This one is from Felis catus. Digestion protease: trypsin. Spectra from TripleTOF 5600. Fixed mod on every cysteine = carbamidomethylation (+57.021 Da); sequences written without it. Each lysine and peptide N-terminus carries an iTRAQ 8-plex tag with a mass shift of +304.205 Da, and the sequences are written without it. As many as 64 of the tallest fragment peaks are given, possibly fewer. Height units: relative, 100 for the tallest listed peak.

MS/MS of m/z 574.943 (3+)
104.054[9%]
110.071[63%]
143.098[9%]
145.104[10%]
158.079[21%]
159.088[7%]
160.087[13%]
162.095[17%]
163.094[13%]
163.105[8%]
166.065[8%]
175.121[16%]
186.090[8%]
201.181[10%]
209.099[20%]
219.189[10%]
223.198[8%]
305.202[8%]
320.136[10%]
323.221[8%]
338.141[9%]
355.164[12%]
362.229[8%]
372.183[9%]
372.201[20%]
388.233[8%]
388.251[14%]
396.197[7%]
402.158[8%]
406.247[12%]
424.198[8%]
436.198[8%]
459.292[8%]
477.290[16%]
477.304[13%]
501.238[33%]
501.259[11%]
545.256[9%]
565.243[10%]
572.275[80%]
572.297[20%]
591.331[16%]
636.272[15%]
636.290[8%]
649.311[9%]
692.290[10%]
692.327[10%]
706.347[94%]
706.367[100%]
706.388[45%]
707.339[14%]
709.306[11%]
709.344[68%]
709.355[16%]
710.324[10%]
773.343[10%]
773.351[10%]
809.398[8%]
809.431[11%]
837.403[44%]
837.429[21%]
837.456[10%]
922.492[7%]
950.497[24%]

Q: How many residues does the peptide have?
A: It has 12 residues.

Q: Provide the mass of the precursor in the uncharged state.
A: 1721.807 Da [(m/z − 1.00728) × 3].

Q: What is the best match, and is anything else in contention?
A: TANDMIHAENM(+15.99)R [99%]

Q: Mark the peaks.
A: y1 = 175.121 | y3 = 436.198 | y4 = 565.243 | y5 = 636.272 | y6 = 773.343 | b2 = 477.304 | b3 = 591.331 | b4 = 706.367 | b5 = 837.403 | b6 = 950.497 | y3-CH4SO = 372.201 | y6-CH4SO = 709.344 | b2-H2O = 459.292 | b10-H2O++ = 692.327 | imm M = 104.054 | imm H = 110.071

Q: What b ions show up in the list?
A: b2, b3, b4, b5 and b6.

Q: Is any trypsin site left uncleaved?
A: Missed cleavages: none.

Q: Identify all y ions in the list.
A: y1, y3, y4, y5 and y6.

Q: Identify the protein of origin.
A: FERM domain-containing protein (MSN, A0ABI7X2K5), residues 615 to 626.